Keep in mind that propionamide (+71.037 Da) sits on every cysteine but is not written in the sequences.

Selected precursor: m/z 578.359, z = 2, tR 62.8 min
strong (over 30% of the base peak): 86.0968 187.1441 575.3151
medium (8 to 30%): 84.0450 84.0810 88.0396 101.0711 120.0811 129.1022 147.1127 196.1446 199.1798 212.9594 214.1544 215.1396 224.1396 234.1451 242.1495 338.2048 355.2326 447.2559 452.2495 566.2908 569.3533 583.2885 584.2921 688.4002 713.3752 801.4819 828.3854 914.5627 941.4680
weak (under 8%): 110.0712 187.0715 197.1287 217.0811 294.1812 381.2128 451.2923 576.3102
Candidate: QLLLLGAGGVSK [0.99]
Mods: none
Molecular formula: C52H94N14O15
Monoisotopic mass: 1154.7023 Da
Cleavages seen: 7 of 11
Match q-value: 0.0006
Measured neutral mass: 1154.703 Da
Order not shown by the fragments: Q1-L2, G6-A7, G8-V10
Annotation: 147.1127 y(1); 234.1451 y(2); 447.2559 y(5); 575.3151 y(7); 688.4002 y(8); 801.4819 y(9); 914.5627 y(10); 242.1495 b(2); 355.2326 b(3); 129.1022 y(1)-H2O; 224.1396 b(2)-H2O; 338.2048 b(3)-NH3; 451.2923 b(4)-NH3; 101.0711 a(1); 214.1544 a(2); 569.3533 p-H2O++; 84.0450 imm Q-NH3; 84.0810 imm K-NH3; 86.0968 imm L/I

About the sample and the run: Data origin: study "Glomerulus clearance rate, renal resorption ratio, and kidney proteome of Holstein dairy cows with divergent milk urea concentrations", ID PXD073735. Material from Bos taurus was analysed. Recorded for this sample: strain: German Holstein; material: kidney cortex and medulla; medium: total mixed ration, 15% crude protein. Enzyme: trypsin. The measurements were made on Q Exactive HF.